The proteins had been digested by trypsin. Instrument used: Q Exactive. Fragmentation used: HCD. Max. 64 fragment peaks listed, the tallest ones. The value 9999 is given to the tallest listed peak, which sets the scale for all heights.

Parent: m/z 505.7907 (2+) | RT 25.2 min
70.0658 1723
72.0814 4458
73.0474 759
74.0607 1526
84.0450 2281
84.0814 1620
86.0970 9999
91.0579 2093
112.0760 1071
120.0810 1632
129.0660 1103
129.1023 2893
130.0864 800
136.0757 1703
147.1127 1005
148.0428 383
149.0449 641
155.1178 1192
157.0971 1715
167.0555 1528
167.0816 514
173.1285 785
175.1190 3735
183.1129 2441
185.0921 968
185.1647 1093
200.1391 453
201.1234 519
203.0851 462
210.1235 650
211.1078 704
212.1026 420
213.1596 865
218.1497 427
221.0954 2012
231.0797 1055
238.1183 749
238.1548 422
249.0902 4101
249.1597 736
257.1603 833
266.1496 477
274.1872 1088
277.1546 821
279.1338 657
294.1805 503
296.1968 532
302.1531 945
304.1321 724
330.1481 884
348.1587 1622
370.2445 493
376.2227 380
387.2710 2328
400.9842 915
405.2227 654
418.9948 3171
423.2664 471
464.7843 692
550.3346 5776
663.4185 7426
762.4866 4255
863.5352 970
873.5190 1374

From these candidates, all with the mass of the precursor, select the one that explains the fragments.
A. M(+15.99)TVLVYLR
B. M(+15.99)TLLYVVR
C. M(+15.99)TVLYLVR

Answer: C
Totals of matched b and y ions: 7 for A, 5 for B and 9 for C.

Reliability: 99%
Explained peaks: 86.0970 (immonium L/I), 663.4185 (y5+), 550.3346 (y4+), 72.0814 (immonium V), 762.4866 (y6+), 249.0902 (b2+), 175.1190 (y1+), 183.1129 (internal TV-H2O), 387.2710 (y3+), 221.0954 (a2+), 136.0757 (immonium Y), 348.1587 (b3+), 74.0607 (immonium T), 185.1647 (internal VL-CO), 274.1872 (y2+), 231.0797 (b2-H2O+), 863.5352 (y7+), 185.0921 (b2-CH4SO+), 330.1481 (b3-H2O+), 213.1596 (internal VL), 257.1603 (y2-NH3+), 277.1546 (internal LY), 173.1285 (internal TV-CO), 249.1597 (internal LY-CO), 201.1234 (internal TV), 370.2445 (y3-NH3+), 423.2664 (y7-H2O++), 376.2227 (internal VLY)